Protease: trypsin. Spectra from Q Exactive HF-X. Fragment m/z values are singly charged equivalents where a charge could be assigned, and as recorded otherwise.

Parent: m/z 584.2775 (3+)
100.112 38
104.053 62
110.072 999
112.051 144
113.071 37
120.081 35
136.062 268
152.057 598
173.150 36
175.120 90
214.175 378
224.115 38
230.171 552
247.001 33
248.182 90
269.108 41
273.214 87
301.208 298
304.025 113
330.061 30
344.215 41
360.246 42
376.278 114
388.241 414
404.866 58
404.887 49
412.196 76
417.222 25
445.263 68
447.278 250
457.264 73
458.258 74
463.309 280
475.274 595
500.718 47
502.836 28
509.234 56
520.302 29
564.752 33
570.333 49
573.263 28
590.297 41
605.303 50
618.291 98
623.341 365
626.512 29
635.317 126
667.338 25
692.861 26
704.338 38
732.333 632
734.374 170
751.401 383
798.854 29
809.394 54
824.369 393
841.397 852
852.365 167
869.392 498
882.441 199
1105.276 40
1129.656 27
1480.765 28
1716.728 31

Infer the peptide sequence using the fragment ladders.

The uncharged mass of the precursor at m/z 584.2775 (3+) is 1749.811 Da.

y fragments, read from the C-terminus, starting with one water and one proton (19.018):
y1 376.278: +357.260 = K(+229.16)
y2 463.309: +87.031 = S
y3 623.341: +160.032 = C(+57.02)
y4 751.401: +128.060 = Q
y5 882.441: +131.040 = M
From: last y ion; to: whole peptide (MH+); difference: 868.38 = residues left unassigned

In the b series, reading runs from the N-terminus and begins at a proton (1.007):
b1 344.215: +343.208 = N with the terminal +229.16
b? 458.258: +114.043 = a mass that would fit N, or G + G
b? 618.291: +160.033 = C(+57.02)
b? 732.333: +114.042 = N
b? 869.392: +137.059 = H

From these steps alone: (+229.16)-N[gap 114.043]C(+57.02)NHMQC(+57.02)SK(+229.16).

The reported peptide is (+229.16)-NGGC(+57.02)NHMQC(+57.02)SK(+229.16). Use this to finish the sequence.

114.043 Da is GG, whose residues add up to 114.043.
Total: 1749.811 Da calculated, 1749.811 Da from the precursor.

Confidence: 0.99
Fragment ions:
110.072	immonium H
841.397	a(6)
732.333	b(5)
230.171	intact tag
869.392	b(6)
751.401	y(4)
623.341	y(3)
463.309	y(2)
882.441	y(5)
734.374	y(4)-NH3
852.365	b(6)-NH3
376.278	y(1)
618.291	b(4)
458.258	b(3)
104.053	immonium M
500.718	b(7)^2+
344.215	b(1)
590.297	a(4)
704.338	a(5)
564.752	b(8)^2+